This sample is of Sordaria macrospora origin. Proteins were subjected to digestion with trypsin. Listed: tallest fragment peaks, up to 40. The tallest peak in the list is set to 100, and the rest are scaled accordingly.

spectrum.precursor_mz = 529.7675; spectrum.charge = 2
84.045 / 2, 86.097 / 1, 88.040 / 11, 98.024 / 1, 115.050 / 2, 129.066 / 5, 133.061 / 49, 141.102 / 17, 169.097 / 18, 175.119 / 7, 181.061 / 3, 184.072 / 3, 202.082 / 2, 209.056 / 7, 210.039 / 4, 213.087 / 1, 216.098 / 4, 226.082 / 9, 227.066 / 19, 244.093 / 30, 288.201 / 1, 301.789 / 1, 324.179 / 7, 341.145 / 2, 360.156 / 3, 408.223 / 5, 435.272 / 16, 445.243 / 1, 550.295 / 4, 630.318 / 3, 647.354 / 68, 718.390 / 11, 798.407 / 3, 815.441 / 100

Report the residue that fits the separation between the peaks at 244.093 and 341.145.
It works out to 97.052, which fits proline (P) (residue mass 97.053).

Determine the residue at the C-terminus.
Arginine [R].

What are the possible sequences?
DQPAPDFIR (confidence 99%)

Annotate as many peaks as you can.
ion	m/z
immonium Q-NH3	84.045
immonium L/I	86.097
a1	88.040
PA-CO internal	141.102
PA internal	169.097
y1	175.119
PD internal	213.087
a2	216.098
b2-H2O	226.082
b2-NH3	227.066
b2	244.093
y2	288.201
y5++	324.179
b3	341.145
PDF internal	360.156
y7++	408.223
y3	435.272
y4	550.295
y5	647.354
y6	718.390
y7-NH3	798.407
y7	815.441

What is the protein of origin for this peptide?
Glutamine synthetase (SMACR_07837, A0A8S8ZSJ5), residues 448 to 456.

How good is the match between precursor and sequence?
Calculation gives m/z 529.7669, hence an error of +1.1 ppm.

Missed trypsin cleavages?
There are none.